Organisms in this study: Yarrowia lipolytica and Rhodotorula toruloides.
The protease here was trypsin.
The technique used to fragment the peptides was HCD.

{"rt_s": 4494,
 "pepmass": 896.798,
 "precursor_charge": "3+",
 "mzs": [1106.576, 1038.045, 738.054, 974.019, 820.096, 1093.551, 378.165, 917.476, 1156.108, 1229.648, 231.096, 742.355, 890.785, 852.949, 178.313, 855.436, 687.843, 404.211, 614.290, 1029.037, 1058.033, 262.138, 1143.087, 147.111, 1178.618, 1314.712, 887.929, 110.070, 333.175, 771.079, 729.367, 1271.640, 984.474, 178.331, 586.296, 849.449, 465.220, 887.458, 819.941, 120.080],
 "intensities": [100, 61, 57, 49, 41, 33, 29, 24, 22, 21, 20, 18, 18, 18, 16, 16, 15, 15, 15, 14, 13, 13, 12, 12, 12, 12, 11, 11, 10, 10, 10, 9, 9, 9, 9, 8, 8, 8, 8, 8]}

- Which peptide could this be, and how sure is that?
  * TEFVHQLEAYRPIIMASQAVAADK | confident, 99%

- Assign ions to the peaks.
  110.070	imm. H
120.080	imm. F
147.111	y1
231.096	b2
262.138	y2
333.175	y3
378.165	b3
404.211	y4
586.296	a5
614.290	b5
687.843	b11^2
742.355	b6
771.079	y21^3
820.096	y22^3
849.449	b14^2
852.949	y16^2
855.436	b7
890.785	p-H2O^3
917.476	y17^2
974.019	y18^2
984.474	b8
1029.037	y19-H2O^2
1038.045	y19^2
1058.033	b18^2
1093.551	b19^2
1106.576	y20^2
1143.087	b20^2
1156.108	y21^2
1229.648	y22^2
1271.640	b23^2
1314.712	y13